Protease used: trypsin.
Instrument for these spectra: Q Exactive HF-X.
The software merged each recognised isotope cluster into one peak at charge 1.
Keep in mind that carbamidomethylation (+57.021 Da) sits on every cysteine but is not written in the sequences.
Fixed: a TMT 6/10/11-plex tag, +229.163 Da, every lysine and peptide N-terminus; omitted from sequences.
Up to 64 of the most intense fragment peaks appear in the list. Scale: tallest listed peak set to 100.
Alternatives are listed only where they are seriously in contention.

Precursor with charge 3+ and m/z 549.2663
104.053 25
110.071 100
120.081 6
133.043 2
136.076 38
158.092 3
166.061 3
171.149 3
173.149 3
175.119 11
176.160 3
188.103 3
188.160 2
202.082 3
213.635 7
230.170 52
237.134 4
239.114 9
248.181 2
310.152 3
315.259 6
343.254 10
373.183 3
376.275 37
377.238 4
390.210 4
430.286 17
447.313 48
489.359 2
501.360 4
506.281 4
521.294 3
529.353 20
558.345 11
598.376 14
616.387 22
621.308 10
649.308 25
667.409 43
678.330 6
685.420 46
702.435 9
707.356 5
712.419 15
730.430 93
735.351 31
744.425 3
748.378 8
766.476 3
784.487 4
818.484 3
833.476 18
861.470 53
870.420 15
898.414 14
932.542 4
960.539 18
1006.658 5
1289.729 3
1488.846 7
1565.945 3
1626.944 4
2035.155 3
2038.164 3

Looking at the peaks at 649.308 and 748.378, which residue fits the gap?
The gap equals 99.070 and corresponds to valine (V), which has a residue mass of 99.068.

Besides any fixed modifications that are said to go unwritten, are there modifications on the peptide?
Negative.

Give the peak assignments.
175.12: y1 +R; 390.21: y3 +NT; 649.31: y5 +VC; 748.38: y6 +V; 377.24: b1 +F; 506.28: b2 +E; 621.31: b3 +D; 678.33: b4 +G; 735.35: b5 +G; 898.41: b6 +Y; 158.09: y1-NH3; 373.18: y3-NH3; 707.36: a5; 870.42: a6; 120.08: immonium F; 133.04: immonium C(cam); 136.08: immonium Y; 230.17: whole tag

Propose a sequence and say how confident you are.
FEDGGYVVCNTR
Estimated confidence: 99%